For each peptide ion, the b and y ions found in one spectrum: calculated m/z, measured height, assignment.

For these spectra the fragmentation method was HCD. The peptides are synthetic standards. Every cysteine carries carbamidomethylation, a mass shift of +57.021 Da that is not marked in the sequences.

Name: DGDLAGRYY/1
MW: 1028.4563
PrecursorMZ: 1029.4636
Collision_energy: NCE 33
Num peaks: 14
173.056 1 b2
288.083 23 b3
345.145 8 y2
401.167 11 b4
472.204 9 b5
501.246 4 y3
529.225 3 b6
558.267 5 y4
629.304 6 y5
685.326 23 b7
742.388 100 y6
848.390 6 b8
857.415 4 y7
914.437 97 y8

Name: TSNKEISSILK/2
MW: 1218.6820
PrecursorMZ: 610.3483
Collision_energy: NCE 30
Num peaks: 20
147.113 46 y1
189.087 17 b2
260.197 41 y2
373.281 6 y3
431.225 26 b4
459.287 14 y8^2+
460.313 16 y4
516.308 95 y9^2+
547.345 55 y5
559.824 59 y10^2+
660.429 57 y6
673.352 9 b6
760.384 4 b7
789.472 100 y7
847.416 6 b8
917.567 3 y8
960.500 11 b9
1031.609 35 y9
1073.584 5 b10
1118.642 4 y10

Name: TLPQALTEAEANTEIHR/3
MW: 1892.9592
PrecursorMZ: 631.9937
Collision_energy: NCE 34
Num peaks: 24
175.119 31 y1
215.139 33 b2
312.178 27 y2
328.180 8 y5^2+
385.201 7 y6^2+
420.720 15 y7^2+
425.262 30 y3
485.241 5 y8^2+
511.287 10 b5
520.760 7 y9^2+
554.305 34 y4
585.281 2 y10^2+
635.805 15 y11^2+
655.352 37 y5
692.347 7 y12^2+
727.865 14 y13^2+
769.395 58 y6
840.432 100 y7
969.475 38 y8
1040.512 36 y9
1169.555 22 y10
1270.602 36 y11
1383.686 17 y12
1454.723 24 y13

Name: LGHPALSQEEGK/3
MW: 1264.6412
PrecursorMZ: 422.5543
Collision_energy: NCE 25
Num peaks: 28
147.113 6 y1
167.092 5 y3^2+
171.113 2 b2
204.134 38 y2
238.634 23 b5^2+
295.176 11 b6^2+
295.643 7 y5^2+
308.172 39 b3
333.177 22 y3
338.692 15 b7^2+
339.159 20 y6^2+
395.701 2 y7^2+
402.722 4 b8^2+
405.224 4 b4
462.219 74 y4
467.243 2 b9^2+
476.262 100 b5
479.746 16 y9^2+
548.275 1 y10^2+
576.786 28 y11^2+
589.346 67 b6
590.278 36 y5
676.378 13 b7
677.310 66 y6
790.394 10 y7
804.436 4 b8
861.431 2 y8
958.484 17 y9

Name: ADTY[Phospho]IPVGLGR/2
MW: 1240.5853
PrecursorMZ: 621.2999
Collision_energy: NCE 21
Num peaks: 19
175.119 1 y1
187.071 3 b2
232.140 11 y2
288.119 4 b3
345.224 2 y3
402.246 17 y4
501.314 2 y5
528.268 35 y9^2+
531.149 20 b4
585.781 3 y10^2+
598.367 100 y6
644.233 42 b5
711.451 14 y7
741.286 2 b6
840.354 8 b7
897.375 1 b8
954.481 8 y8
1010.459 6 b9
1055.529 4 y9

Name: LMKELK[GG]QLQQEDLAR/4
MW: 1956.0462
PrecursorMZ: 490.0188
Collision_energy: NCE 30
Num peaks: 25
175.119 24 y1
180.124 3 y3^2+
237.637 1 y4^2+
245.132 10 b2
246.156 45 y2
359.240 54 y3
366.188 2 y6^2+
366.883 2 b8^3+
373.227 4 b3
409.569 6 b9^3+
429.249 5 b6^2+
474.267 100 y4
493.279 17 b7^2+
502.269 12 b4
549.821 14 b8^2+
603.310 59 y5
613.850 9 b9^2+
615.353 16 b5
677.879 8 b10^2+
731.368 42 y6
857.491 8 b6
859.427 4 y7
985.550 8 b7
1098.634 3 b8
1226.693 2 b9

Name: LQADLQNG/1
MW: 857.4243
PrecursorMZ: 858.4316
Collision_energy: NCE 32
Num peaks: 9
190.082 5 y2
242.150 100 b2
313.187 19 b3
318.141 17 y3
428.214 74 b4
431.225 5 y4
541.298 28 b5
617.289 4 y6
669.357 7 b6

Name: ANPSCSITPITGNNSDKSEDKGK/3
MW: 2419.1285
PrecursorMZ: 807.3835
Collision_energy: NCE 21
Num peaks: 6
186.087 33 b2
795.392 33 y15^2+
845.916 50 y16^2+
945.974 33 y18^2+
1025.989 33 y19^2+
1118.031 100 y21^2+

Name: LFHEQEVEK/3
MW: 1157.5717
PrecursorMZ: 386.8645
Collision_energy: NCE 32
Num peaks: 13
147.113 71 y1
276.155 45 y2
375.224 33 y3
398.219 17 b3
449.717 100 y7^2+
504.266 14 y4
506.740 1 b8^2+
523.251 22 y8^2+
527.261 7 b4
632.325 11 y5
761.368 46 y6
784.362 7 b6
898.427 5 y7

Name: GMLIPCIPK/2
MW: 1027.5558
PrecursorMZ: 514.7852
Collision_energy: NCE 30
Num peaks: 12
147.113 3 y1
189.069 32 b2
244.166 13 y2
302.153 50 b3
307.670 8 y5^2+
357.250 4 y3
364.212 1 y6^2+
415.237 3 b4
517.280 3 y4
614.333 100 y5
727.417 18 y6
840.501 14 y7

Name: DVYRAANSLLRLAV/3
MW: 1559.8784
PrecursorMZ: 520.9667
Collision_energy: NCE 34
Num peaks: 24
118.086 12 y1
189.123 5 y2
215.103 16 b2
267.637 2 b4^2+
338.674 1 b6^2+
342.742 2 y6^2+
395.696 2 b7^2+
439.212 7 b8^2+
458.309 13 y4
534.267 3 b4
571.393 71 y5
592.367 6 y11^2+
605.304 4 b5
630.346 11 b11^2+
673.899 100 y12^2+
676.341 12 b6
684.477 15 y6
686.888 7 b12^2+
722.407 15 b13^2+
771.509 9 y7
790.384 10 b7
877.416 12 b8
885.552 4 y8
990.500 1 b9

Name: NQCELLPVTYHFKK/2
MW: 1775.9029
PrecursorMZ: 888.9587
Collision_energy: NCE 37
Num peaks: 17
147.113 5 y1
243.109 63 b2
275.208 12 y2
422.276 17 y3
510.287 1 y8^2+
532.182 27 b4
559.335 37 y4
645.266 10 b5
722.398 17 y5
758.350 2 b6
823.446 21 y6
922.515 5 y7
1019.567 100 y8
1132.651 20 y9
1245.735 11 y10
1374.778 7 y11
1534.809 10 y12

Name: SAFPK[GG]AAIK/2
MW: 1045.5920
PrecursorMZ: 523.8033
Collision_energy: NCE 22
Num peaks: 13
147.113 4 y1
159.076 10 b2
260.197 2 y2
306.145 19 b3
331.234 1 y3
371.235 42 y6^2+
402.271 2 y4
444.769 100 y7^2+
480.287 2 y8^2+
644.409 3 y5
741.462 73 y6
888.530 12 y7
900.494 3 b8